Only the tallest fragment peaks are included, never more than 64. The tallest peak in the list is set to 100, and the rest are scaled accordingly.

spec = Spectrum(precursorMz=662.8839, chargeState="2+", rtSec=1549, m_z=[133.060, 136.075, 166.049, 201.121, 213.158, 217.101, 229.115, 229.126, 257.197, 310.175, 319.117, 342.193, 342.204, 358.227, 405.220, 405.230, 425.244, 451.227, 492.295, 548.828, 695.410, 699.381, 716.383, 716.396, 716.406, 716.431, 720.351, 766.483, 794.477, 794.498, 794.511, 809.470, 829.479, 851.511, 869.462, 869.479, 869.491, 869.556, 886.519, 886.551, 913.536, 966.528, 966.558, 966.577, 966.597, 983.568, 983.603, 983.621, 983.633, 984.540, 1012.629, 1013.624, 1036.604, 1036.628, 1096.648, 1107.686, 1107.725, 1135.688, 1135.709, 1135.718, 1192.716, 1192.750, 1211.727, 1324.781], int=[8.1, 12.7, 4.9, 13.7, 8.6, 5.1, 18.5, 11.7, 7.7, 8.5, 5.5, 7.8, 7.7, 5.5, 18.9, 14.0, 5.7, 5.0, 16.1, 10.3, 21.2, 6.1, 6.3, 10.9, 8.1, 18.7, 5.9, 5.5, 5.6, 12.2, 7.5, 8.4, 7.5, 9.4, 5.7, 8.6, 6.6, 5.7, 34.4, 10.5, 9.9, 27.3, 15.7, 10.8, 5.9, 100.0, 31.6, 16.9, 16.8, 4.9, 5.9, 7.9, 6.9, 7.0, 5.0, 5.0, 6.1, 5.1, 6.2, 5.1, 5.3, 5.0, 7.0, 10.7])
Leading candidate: IDLPGITRVAVGN
Conf.: near certain
PTMs: none
Chemical formula: C58H101N17O18
Precursor error: +1.7 ppm
Explained intensity: 41%
Backbone bonds with an ion: 8 of 12
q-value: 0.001
Protein's organism: Homo sapiens
Fragment ions: 133.060 y1, 716.406 y7, 829.479 y8, 886.519 y9, 983.568 y10, 492.295 y10++, 1096.648 y11, 548.828 y11++, 229.115 b2, 342.204 b3, 1036.604 b10, 1135.688 b11, 1192.716 b12, 699.381 y7-NH3, 869.479 y9-NH3, 966.528 y10-NH3, 425.244 b8-NH3++, 201.121 a2, 1107.686 a11

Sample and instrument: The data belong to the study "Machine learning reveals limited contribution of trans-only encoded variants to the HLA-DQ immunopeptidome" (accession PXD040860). Sample source (organism): Homo sapiens. Conditions of this sample: run type: fraction series; strain: IHW09090; material: HLA-homozygous B lymphoblastoid cells; medium: RPMI with 15% fetal bovine serum and sodium pyruvate; extract: HLA-DQ-bound peptides (SPVL3 antibody affinity eluate); fraction: RP-HPLC fraction 22. No digest: the peptides were measured without adding a protease. The measurements were made on TripleTOF 5600.